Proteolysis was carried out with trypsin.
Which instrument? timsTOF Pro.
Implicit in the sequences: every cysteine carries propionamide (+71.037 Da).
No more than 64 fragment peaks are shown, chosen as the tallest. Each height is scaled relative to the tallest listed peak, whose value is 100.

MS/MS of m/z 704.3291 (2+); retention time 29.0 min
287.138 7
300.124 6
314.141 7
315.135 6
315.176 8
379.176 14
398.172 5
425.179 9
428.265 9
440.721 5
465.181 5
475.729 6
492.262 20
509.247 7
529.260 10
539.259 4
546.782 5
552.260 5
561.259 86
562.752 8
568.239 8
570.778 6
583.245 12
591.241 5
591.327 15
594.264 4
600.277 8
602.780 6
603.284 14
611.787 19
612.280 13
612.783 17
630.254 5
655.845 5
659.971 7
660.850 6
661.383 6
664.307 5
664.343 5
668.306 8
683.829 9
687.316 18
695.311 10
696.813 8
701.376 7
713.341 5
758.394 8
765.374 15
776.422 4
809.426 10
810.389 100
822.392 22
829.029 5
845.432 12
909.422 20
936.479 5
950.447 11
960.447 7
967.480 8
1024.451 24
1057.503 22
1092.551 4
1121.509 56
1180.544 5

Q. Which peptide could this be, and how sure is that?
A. ANTPDSGCVLGM[Oxidation]R
Chance of being right: 0.99

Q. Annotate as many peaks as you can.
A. 561.26 is y10++ | 1121.51 is y10 | 1024.45 is y9 | 822.39 is y7 | 1057.50 is y10-CH4SO | 492.26 is y4 | 909.42 is y8 | 611.79 is y11++ | 765.37 is y6 | 591.33 is y5 | 379.18 is y3 | 845.43 is y8-CH4SO | 529.26 is y10-CH4SO++ | 695.31 is precursor-H2O++ | 428.27 is y4-CH4SO | 315.18 is y3-CH4SO | 568.24 is b6-H2O | 758.39 is y7-CH4SO | 701.38 is y6-CH4SO | 287.14 is b3 | 602.78 is y11-H2O++ | 552.26 is y10-H2O++ | 630.25 is internal-PDSGCV